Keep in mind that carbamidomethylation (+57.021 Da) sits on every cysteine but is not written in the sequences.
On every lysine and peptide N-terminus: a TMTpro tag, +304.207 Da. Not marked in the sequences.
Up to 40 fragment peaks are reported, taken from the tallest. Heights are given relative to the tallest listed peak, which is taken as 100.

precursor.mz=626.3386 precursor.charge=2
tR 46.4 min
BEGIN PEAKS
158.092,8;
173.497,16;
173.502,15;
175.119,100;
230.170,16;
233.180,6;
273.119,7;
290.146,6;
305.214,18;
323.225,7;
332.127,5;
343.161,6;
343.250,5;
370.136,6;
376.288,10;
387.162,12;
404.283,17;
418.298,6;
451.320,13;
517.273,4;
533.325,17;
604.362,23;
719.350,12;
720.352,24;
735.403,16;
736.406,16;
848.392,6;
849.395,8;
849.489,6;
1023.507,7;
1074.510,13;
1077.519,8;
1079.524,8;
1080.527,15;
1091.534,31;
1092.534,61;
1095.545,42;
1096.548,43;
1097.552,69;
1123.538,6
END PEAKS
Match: VEAMLNDR (confident)
Chemical formula: C46[13C]7H91N13[15N]2O17S
Monoisotopic mass: 1250.6614 Da
Cleavages seen: 6 of 7
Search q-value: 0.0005
Neutral mass: 1250.663 Da
Explained peaks: 158.09 [y1-NH3], 175.12 [y1], 273.12 [y2-NH3], 290.15 [y2], 305.21 [cleaved tag], 332.13 [int. EAM], 343.16 [int. LND], 376.29 [a1], 387.16 [y3-NH3], 404.28 [b1], 517.27 [y4], 533.33 [b2], 604.36 [b3], 719.35 [y6], 735.40 [b4], 848.39 [y7]

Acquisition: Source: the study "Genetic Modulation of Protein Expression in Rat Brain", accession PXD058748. The biological source of the sample is Rattus norvegicus. Sample conditions: material: whole brain. The protease used was trypsin. For these measurements the instrument was Orbitrap Fusion and fragmentation was done by HCD.